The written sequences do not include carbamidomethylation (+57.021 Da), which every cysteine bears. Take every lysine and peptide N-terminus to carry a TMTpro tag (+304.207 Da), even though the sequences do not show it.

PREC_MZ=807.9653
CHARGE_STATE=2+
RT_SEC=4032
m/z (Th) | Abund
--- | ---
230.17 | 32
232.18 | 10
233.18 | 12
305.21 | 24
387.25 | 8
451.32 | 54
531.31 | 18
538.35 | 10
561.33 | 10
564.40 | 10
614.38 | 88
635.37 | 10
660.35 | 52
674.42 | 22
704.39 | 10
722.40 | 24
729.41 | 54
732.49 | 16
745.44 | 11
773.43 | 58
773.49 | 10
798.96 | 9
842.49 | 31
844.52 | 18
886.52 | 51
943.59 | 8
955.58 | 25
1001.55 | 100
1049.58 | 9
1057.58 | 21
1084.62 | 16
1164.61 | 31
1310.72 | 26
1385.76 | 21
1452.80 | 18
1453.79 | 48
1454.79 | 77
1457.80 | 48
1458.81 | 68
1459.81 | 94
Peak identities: 305.21 [tag ion], 451.32 [y1], 531.31 [b2], 614.38 [y2], 660.35 [b3], 729.41 [y3], 745.44 [a4], 773.43 [b4], 798.96 [prec-18^2], 842.49 [y4], 886.52 [b5], 955.58 [y5], 1001.55 [b6], 1084.62 [y6], 1164.61 [b7]
Candidates, best first: {"PEELIDYK": "near certain"}
Formula: C62[13C]14H121N11[15N]4O22
Calculated monoisotopic mass: 1613.9162 Da
Intensity explained: 49%
Bond coverage: 6 of 7
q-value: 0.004
Observed mass: 1613.916 Da

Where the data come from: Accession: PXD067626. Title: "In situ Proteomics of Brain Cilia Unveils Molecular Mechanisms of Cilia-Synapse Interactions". In terms of species, the sample is from Mus musculus. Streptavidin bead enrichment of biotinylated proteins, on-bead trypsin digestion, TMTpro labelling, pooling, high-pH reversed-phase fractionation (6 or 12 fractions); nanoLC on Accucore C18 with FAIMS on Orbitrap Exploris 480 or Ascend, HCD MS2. Recorded for this sample: extract: streptavidin-enriched biotinylated proteins; fraction: fraction 5. Proteolysis was carried out with trypsin. Fragmentation was done with HCD.